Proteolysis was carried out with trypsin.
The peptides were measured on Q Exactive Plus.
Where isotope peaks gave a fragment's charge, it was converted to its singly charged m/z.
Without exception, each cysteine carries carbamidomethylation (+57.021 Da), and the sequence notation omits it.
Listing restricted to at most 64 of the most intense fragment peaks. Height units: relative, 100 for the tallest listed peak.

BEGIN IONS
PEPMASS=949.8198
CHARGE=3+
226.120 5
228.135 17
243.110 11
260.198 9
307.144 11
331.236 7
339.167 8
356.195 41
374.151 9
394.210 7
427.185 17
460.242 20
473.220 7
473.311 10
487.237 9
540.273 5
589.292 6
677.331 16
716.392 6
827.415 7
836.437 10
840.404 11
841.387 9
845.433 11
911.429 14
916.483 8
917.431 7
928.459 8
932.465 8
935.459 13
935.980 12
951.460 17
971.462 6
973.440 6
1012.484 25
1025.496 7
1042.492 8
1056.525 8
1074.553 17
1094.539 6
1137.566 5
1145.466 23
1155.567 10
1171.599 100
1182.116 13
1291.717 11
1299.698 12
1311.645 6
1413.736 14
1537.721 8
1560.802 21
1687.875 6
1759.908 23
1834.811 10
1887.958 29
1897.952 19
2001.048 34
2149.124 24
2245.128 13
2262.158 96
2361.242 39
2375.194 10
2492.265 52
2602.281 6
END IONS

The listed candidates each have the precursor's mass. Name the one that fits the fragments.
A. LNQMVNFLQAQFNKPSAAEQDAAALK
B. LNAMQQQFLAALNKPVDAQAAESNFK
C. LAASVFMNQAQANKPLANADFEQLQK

Best fit: A
Match counts for b and y ions: 20 for A, 2 for B and 0 for C.

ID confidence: 99%
Annotation: 228.135 b2; 243.110 int. NQ; 260.198 y2; 331.236 y3; 339.167 b3-NH3; 356.195 b3; 374.151 int. NQM; 473.220 int. NQMV; 473.311 y5; 487.237 b4; 716.392 y7; 845.433 y8; 916.483 y9; 935.980 y18-NH3++; 1056.525 y11-H2O; 1074.553 y11; 1171.599 y12; 1299.698 y13; 1413.736 y14; 1560.802 y15; 1759.908 y17; 1887.958 y18; 2001.048 y19; 2245.128 y21-NH3; 2262.158 y21; 2361.242 y22; 2492.265 y23